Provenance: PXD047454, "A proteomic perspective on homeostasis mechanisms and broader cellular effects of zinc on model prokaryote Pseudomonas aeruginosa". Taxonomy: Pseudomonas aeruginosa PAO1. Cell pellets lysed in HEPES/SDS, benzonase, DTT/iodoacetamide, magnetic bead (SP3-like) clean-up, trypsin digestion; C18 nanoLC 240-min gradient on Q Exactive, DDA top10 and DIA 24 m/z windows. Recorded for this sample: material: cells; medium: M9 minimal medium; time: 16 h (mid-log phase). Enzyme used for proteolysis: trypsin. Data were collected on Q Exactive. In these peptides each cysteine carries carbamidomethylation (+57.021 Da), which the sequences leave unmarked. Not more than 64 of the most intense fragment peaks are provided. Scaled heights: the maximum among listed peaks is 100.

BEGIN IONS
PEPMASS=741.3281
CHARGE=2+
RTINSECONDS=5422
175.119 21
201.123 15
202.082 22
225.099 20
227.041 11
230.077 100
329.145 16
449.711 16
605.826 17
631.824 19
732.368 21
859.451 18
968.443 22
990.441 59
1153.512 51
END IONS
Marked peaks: y1 +R 175.119 | y9 990.441 | y10 +Y 1153.512 | b2 +DN 230.077 | b3 +V 329.145 | a2 202.082 | internal-SL 201.123
Plausible peptides:
1) DNVYGSLEDDAQR (strong)
Molecular formula: C60H92N18O26
Monoisotopic mass: 1480.6430 Da
Error: -0.9 ppm
Share of listed intensity explained: 66%
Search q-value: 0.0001
Source protein: Poly(A) polymerase I (pcnB, Q9HV72)
Protein's organism: Pseudomonas aeruginosa
Measured neutral mass: 1480.642 Da